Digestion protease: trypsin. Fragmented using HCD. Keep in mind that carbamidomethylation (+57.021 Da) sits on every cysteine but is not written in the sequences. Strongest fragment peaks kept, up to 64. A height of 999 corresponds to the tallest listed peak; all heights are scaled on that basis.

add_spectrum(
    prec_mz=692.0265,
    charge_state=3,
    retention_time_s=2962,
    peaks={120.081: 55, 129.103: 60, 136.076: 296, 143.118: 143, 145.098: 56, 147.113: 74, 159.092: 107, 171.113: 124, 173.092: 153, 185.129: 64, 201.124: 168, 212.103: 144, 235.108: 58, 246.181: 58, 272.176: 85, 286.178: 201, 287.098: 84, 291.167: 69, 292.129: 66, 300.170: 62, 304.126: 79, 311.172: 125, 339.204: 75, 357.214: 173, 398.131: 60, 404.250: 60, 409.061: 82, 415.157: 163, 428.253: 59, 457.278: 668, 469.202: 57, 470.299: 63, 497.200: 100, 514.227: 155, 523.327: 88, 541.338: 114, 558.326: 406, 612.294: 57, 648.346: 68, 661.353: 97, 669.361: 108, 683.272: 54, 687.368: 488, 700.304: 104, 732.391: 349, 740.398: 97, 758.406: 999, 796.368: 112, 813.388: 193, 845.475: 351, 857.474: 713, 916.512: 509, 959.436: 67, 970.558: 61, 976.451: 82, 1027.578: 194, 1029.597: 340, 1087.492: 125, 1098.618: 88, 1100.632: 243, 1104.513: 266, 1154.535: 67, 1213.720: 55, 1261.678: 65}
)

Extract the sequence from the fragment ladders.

For the precursor at m/z 692.0265 in charge state 3+, the neutral mass is 2073.058 Da.

y series | from C-terminus | start H2O + H+ (19.018):
y1 147.113: +128.095 = K
y2 246.181: +99.068 = V
y4 457.278: +211.097 = a gap that may be N + P (this step gives no order)
y5 558.326: +101.048 = T
y6 687.368: +129.042 = E
y7 758.406: +71.038 = A
y8 857.474: +99.068 = V
y9 970.558: +113.084 = L/I
y10 1027.578: +57.020 = G
y11 1098.618: +71.040 = A
y12 1261.678: +163.060 = Y
Delta (MH+ - last y): 812.39 = a gap, not read here

In the b series, reading runs from the N-terminus and begins at a proton (1.007):
b(n) 287.098: +286.091 = a gap, not read here
b(n) 415.157: +128.059 = Q
b(n) 514.227: +99.070 = V
b(n) 700.304: +186.077 = W
b(n) 813.388: +113.084 = L/I
b(n) 976.451: +163.063 = Y
b(n) 1104.513: +128.062 = a gap that may be Q, or A + G (this step gives no order)

Result: <gap 286.091>QVWLYAGLVAET<gap 211.097>VK, incomplete where a mass is shown. Leu and Ile weigh the same, so both are written L.

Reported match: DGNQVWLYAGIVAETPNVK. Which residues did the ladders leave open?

286.091: DGN, 286.091 by calculation
211.097: PN, 211.096 by calculation
The peptide's calculated mass is 2073.053 Da.

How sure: very high, 99%
What each peak is:
- 129.103: y1-H2O
- 136.076: immonium Y
- 143.118: GI-CO internal
- 147.113: y1
- 159.092: immonium W
- 171.113: GI internal
- 212.103: PN internal
- 235.108: YA internal
- 246.181: y2
- 272.176: WL-CO internal
- 287.098: b3
- 292.129: YAG internal
- 300.170: WL internal
- 311.172: PNV internal
- 398.131: b4-NH3
- 415.157: b4
- 457.278: y4
- 497.200: b5-NH3
- 514.227: b5
- 558.326: y5
- 669.361: y6-H2O
- 687.368: y6
- 700.304: b6
- 740.398: y7-H2O
- 758.406: y7
- 796.368: b7-NH3
- 813.388: b7
- 857.474: y8
- 959.436: b8-NH3
- 970.558: y9
- 976.451: b8
- 1027.578: y10
- 1087.492: b10-NH3
- 1098.618: y11
- 1104.513: b10
- 1261.678: y12